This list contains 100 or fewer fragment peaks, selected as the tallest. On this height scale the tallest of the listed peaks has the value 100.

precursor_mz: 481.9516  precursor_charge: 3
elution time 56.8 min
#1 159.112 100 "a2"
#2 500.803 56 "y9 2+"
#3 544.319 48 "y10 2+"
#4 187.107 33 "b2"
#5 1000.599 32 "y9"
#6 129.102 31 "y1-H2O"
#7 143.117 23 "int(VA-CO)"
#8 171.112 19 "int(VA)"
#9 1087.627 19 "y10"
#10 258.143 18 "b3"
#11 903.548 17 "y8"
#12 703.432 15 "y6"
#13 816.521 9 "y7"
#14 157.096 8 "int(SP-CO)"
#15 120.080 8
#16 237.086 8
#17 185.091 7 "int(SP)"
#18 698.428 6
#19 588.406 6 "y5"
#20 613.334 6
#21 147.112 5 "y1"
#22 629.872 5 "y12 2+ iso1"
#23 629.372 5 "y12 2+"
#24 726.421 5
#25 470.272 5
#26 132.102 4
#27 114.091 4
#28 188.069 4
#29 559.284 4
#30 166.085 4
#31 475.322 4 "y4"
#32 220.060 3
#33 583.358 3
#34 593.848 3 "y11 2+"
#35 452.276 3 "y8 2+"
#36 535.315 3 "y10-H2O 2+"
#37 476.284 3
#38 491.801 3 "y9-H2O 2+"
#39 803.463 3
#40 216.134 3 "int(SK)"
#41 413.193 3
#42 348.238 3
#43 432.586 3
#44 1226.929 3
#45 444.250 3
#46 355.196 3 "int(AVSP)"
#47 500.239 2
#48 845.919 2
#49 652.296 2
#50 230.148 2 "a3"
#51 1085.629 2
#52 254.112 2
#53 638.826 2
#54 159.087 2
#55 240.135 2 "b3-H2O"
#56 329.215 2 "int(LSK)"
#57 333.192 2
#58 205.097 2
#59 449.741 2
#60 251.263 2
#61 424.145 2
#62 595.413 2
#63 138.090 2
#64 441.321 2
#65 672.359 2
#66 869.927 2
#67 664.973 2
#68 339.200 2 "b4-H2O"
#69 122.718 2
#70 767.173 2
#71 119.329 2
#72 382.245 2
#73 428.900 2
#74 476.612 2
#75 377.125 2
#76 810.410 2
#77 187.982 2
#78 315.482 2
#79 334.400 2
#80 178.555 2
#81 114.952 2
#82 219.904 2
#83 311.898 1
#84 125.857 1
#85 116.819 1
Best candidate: SVAVSPSLDLSKIK
Reliability: 99%
Elemental formula: C64H114N16O21; Bond coverage: 10 of 13; Source protein: Filamin-A (FLNA, P21333); Protein's organism: Homo sapiens; Observed mass: 1442.833 Da; Residues the ladder does not order: S1-V2, S11-I13

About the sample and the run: The analysed material came from Homo sapiens. Fragmentation was done with HCD.